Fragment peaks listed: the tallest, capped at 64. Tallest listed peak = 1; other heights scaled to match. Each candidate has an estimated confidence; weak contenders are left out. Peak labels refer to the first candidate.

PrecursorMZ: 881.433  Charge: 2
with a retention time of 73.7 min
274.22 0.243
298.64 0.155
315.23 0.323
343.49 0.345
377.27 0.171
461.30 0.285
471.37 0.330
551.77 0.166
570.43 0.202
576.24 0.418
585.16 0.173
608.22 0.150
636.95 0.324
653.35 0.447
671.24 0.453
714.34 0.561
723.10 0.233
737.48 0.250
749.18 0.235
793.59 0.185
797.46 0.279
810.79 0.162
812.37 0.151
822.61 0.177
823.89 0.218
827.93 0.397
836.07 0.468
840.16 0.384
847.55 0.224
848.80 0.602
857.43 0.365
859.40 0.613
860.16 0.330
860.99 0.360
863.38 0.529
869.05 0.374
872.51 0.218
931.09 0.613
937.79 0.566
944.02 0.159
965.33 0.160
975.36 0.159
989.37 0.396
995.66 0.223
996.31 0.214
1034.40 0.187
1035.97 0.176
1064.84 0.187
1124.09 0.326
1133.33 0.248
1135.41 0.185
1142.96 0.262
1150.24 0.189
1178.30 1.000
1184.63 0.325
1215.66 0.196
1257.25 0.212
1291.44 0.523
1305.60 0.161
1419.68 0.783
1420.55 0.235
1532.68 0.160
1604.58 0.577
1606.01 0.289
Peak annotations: y5 636.95 | y6 +C[+57.0215] 797.46 | y9 +SFF 1178.30 | y10 +I 1291.44 | y11 +Q 1419.68 | b2 +[+229.1629]-LQ 471.37 | b4 +IS 671.24 | b6 +FF 965.33 | b4-18 653.35 | a1 315.23 | precursor-18(2+) 872.51 | y11 isotope 1420.55
Candidate sequences:
  [+229.1629]-LQISFFC[+57.0215]SSQC[+57.0215]R [98%]
Molecular formula: C73[13C]4H121N20[15N]O22S2 | Backbone bonds with an ion: 6 of 11 | Measured neutral mass: 1760.851 Da | Order taken from the database: S8-R12

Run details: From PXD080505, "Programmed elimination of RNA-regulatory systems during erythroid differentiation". The study's record names Homo sapiens and Mus musculus. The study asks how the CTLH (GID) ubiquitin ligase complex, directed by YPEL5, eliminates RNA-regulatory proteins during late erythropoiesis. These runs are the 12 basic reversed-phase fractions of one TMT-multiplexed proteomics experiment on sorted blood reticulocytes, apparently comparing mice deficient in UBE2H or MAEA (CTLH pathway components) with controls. Recorded for this sample: material: sorted blood reticulocytes; method: TMT multiplexed, SPS-MS3 with FAIMS; fraction: BPRP fraction 09. Proteolysis: trypsin. Fragmented using CID. Fragment masses are of low resolution, good to about 0.5 m/z.